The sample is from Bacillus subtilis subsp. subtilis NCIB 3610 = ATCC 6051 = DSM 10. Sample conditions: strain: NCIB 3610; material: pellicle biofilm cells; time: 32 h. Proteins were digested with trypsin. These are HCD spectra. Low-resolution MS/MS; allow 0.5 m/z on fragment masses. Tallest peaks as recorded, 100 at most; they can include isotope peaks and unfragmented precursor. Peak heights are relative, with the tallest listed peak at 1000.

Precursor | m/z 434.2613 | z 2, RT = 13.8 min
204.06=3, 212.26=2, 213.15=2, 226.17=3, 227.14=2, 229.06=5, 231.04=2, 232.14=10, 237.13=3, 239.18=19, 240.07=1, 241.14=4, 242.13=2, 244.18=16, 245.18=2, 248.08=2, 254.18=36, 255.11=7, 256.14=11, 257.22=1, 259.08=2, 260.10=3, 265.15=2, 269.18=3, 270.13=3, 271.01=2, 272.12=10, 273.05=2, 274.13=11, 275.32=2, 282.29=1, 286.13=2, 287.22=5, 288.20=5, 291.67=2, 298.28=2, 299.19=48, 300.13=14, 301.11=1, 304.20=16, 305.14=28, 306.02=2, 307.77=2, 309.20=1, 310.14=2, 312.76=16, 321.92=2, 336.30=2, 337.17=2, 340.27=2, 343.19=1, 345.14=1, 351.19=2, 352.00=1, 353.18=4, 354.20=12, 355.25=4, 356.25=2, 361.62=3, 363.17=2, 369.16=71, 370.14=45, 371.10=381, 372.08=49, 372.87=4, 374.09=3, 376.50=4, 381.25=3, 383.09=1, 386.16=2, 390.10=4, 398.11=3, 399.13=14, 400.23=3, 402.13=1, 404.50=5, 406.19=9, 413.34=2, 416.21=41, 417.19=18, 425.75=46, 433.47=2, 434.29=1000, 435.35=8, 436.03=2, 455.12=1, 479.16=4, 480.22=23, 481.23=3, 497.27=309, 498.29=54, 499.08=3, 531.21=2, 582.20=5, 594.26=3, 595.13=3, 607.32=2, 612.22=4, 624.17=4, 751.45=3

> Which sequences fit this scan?
VRDPRPK
Assignment confidence: 95%
Next best: none in contention

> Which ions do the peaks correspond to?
{"239.18": "b2-NH3", "244.18": "y2", "256.14": "b2", "354.20": "b3-NH3", "355.25": "b3-NH3 iso1", "371.10": "b3", "372.08": "b3 iso1", "480.22": "y4-NH3", "481.23": "y4-NH3 iso1", "497.27": "y4", "498.29": "y4 iso1"}